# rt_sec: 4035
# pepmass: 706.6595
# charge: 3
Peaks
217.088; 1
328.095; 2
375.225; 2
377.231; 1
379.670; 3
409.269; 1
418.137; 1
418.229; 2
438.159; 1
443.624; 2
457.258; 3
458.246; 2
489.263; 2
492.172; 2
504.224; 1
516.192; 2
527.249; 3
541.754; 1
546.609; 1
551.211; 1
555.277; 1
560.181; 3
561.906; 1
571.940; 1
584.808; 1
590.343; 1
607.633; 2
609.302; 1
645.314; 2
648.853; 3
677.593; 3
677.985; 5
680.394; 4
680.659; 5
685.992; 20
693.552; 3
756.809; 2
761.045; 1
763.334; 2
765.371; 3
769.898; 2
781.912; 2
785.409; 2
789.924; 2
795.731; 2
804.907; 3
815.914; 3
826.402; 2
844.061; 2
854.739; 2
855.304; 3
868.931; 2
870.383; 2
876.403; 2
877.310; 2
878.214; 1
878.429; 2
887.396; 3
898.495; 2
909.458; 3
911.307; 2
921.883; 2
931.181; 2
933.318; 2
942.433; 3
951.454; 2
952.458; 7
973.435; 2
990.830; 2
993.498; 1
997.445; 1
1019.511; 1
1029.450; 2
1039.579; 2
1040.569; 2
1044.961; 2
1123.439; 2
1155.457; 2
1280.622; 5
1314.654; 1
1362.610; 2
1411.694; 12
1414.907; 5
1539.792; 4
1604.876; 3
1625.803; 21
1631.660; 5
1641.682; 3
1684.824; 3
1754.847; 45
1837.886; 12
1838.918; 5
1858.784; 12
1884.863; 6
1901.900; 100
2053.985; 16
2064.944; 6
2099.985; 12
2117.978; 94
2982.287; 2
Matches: no peptide assigned

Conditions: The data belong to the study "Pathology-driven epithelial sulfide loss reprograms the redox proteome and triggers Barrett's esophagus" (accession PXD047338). Sample from Homo sapiens. Sample conditions: material: esophageal biopsy. Digested with trypsin. Acquisition was done on timsTOF Pro 2.